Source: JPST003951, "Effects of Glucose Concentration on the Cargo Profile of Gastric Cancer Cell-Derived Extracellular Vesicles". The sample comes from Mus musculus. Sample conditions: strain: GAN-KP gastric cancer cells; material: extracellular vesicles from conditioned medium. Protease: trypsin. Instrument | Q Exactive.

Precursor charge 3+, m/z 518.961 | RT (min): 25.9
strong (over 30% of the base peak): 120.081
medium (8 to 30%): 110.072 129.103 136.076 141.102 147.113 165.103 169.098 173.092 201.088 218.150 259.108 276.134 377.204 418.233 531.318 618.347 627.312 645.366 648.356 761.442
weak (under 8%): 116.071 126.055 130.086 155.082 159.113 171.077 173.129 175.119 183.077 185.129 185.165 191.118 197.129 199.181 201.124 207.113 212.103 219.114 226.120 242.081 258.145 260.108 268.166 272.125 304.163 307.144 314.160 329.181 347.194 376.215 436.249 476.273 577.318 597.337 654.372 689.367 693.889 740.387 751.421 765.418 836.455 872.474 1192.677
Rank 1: APPPPNLKLPPEER
Reliability: fairly high
Modifications: none
Elemental formula: C71H115N19O20
Monoisotopic mass: 1553.8566 Da
Intensity explained: 14%
Source protein: Protein crumbs homolog 3 (Crb3, Q8QZT4)
Residues: 98-111
Order not shown by the fragments: A1-P2, P5-L9, P10-E12
Matched peaks: 141.102: a(2); 169.098: b(2); 175.119: y(1); 304.163: y(2); 314.160: y(5)++; 627.312: y(5); 645.366: y(11)++; 693.889: y(12)++; 1192.677: y(10)